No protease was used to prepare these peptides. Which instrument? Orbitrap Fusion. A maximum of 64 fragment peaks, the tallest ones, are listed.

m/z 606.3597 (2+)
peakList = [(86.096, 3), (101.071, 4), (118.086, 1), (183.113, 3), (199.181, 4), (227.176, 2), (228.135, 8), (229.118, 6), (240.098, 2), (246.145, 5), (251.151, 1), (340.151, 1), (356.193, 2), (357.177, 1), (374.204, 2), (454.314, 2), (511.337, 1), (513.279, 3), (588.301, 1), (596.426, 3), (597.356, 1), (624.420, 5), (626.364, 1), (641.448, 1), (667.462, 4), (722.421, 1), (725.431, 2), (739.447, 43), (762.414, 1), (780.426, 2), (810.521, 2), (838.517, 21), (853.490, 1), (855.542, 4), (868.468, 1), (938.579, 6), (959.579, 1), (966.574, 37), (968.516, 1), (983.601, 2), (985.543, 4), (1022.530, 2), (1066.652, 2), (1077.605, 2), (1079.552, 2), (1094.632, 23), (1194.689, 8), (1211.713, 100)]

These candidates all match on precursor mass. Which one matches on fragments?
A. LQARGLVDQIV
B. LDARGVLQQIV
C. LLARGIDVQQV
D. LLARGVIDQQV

Option: C; peptide: LLARGIDVQQV. The b and y ion matches total 3 for A, 7 for B, 13 for C and 10 for D.

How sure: near certain
Marked peaks:
86.096	imm(L/I)
101.071	imm(Q)
118.086	y1
199.181	a2
227.176	b2
228.135	y2-H2O
229.118	y2-NH3
246.145	y2
356.193	y3-H2O
357.177	y3-NH3
374.204	y3
454.314	b4
511.337	b5
588.301	y5
596.426	a6
597.356	precursor-H2O++
624.420	b6
722.421	b7-NH3
739.447	b7
810.521	a8
838.517	b8
938.579	a9
966.574	b9
968.516	y9-NH3
985.543	y9
1077.605	b10-NH3
1094.632	b10
1211.713	precursor